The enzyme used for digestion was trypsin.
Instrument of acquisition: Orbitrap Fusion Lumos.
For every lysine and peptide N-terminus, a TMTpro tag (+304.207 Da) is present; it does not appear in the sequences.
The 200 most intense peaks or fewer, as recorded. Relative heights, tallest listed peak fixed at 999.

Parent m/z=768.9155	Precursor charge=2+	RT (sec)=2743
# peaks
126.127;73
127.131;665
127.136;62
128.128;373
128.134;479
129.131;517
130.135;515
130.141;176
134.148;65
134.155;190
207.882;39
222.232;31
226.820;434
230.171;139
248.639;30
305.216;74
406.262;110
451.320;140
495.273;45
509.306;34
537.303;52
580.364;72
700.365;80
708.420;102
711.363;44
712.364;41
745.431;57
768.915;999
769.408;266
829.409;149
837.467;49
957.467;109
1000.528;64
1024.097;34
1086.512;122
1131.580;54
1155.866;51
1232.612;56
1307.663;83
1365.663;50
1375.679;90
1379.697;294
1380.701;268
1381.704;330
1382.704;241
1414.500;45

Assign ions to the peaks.
y1: 451.320
y2: 580.364
y3: 708.420
y4: 837.467
y5: 1000.528
y6: 1131.580
b1: 406.262
b2: 537.303
b3: 700.365
b4: 829.409
b5: 957.467
b6: 1086.512
a2: 509.306
parent 2+: 768.915
tag ion: 305.216
reporter: 126.127
reporter: 127.131
reporter: 127.136
reporter: 128.128
reporter: 128.134
reporter: 129.131
reporter: 130.135
reporter: 130.141
reporter: 134.148
reporter: 134.155

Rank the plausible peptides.
  TMYEQEK (almost certain)

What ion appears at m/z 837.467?
m/z 837.467 represents y4, namely the last 4 residues (EQEK), charge 1+.